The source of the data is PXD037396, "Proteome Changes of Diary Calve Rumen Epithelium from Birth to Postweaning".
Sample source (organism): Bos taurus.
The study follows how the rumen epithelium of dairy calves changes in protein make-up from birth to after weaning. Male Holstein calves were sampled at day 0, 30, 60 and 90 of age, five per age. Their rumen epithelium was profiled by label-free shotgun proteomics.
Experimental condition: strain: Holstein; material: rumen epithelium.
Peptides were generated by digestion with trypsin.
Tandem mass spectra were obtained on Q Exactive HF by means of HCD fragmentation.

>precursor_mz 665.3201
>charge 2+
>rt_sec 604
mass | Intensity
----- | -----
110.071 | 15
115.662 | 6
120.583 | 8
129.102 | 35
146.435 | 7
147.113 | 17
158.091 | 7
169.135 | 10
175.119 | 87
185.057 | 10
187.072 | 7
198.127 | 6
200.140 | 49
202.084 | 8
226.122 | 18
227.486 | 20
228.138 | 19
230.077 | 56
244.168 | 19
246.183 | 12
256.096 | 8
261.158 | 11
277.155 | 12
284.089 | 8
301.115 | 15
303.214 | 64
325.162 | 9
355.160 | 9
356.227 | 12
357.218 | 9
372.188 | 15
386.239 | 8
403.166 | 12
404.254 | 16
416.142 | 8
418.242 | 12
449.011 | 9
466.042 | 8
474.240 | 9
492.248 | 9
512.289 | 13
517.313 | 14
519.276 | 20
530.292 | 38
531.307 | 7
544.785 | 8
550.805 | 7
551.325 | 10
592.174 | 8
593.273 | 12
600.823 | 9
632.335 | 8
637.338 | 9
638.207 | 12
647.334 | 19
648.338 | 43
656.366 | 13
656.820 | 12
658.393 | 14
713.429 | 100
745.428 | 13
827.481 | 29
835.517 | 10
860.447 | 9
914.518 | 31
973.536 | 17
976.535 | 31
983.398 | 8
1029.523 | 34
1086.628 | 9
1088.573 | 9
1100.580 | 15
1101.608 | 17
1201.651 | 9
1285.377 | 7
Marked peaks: {"158.091": "y1-NH3", "175.119": "y1", "202.084": "a2", "230.077": "b2", "284.089": "b3-NH3", "301.115": "b3", "303.214": "y2", "357.218": "y6 2+", "416.142": "b4", "418.242": "y3", "517.313": "y4", "656.820": "p-NH3 2+", "713.429": "y6", "827.481": "y7", "914.518": "y8", "1029.523": "y9", "1100.580": "y10"}
Best candidate: DNADSNPVVDKR
Est. probability: 99%
Runners-up: none
Mods: none; Precursor mass error: -4.8 ppm; Intensity explained: 39%; Cleavages seen: 9 of 11; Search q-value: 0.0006; Protein match: Kinectin 1 (KTN1, A0AAA9SFW6); Species: Bos taurus; Cleavage: one end was not made by the enzyme